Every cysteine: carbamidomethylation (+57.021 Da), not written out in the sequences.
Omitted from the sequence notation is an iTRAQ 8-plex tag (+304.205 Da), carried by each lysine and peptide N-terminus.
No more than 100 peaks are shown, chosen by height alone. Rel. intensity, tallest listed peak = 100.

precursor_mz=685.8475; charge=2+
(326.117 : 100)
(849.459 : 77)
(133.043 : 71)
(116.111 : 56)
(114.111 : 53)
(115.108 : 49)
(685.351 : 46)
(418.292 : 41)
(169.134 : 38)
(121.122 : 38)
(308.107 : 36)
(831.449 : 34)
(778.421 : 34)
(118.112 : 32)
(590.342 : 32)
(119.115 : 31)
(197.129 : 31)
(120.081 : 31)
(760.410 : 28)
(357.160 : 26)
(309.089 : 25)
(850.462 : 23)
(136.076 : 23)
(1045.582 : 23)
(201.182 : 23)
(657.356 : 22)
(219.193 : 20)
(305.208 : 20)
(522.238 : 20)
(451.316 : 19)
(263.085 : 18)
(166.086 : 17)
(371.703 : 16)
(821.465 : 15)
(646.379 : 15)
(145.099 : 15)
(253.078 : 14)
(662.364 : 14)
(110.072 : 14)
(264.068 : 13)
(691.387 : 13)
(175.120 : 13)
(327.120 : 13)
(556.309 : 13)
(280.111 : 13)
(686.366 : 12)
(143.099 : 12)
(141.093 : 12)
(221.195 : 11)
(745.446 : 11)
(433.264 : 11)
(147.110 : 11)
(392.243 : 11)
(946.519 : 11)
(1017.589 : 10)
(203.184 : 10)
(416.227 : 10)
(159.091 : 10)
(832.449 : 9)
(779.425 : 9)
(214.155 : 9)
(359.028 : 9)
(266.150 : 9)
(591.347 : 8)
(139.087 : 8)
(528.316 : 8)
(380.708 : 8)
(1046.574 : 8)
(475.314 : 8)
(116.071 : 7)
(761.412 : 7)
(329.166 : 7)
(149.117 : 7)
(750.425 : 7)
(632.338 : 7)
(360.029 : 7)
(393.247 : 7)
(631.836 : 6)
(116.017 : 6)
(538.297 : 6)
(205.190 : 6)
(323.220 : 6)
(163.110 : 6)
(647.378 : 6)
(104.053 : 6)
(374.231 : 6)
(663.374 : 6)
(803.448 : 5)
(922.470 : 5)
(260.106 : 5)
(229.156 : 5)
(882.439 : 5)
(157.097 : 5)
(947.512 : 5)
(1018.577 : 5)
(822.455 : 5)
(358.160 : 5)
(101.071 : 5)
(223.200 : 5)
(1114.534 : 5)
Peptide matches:
1. LGDTSAPVCF [99%]
Modifications: only the fixed ones | Theoretical neutral mass: 1369.6855 Da | Precursor mass error: -3.7 ppm | Share of listed intensity explained: 54% | Source protein: Putative maltase-glucoamylase, intestinal-like (C7M84_024566, A0A423U0P7) | Organism: Penaeus vannamei | Measured neutral mass: 1369.680 Da | Termini: one end was not made by the enzyme | Order not shown by the fragments: none
Peak assignments: 326.117 -> y2 | 849.459 -> b6 | 133.043 -> imm(C(cam)) | 116.111 -> reporter ion | 114.111 -> reporter ion | 115.108 -> reporter ion | 418.292 -> b1 | 121.122 -> reporter ion | 308.107 -> y2-H2O | 831.449 -> b6-H2O | 778.421 -> b5 | 118.112 -> reporter ion | 590.342 -> b3 | 119.115 -> reporter ion | 760.410 -> b5-H2O | 357.160 -> int PVC | 850.462 -> b6 iso1 | 1045.582 -> b8 | 522.238 -> y4 | 166.086 -> y1 | 821.465 -> a6 | 691.387 -> b4 | 327.120 -> y2 iso1 | 946.519 -> b7 | 1017.589 -> a8 | 832.449 -> b6-H2O iso1 | 779.425 -> b5 iso1 | 591.347 -> b3 iso1 | 475.314 -> b2 | 761.412 -> b5-H2O iso1 | 750.425 -> a5 | 358.160 -> int PVC iso1

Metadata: Sample: Penaeus vannamei. Conditions of this sample: material: hepatopancreas; treatment: white spot syndrome virus infection; time: 12 h post infection. Enzyme used for proteolysis: trypsin. The mass spectrometer was Q Exactive HF.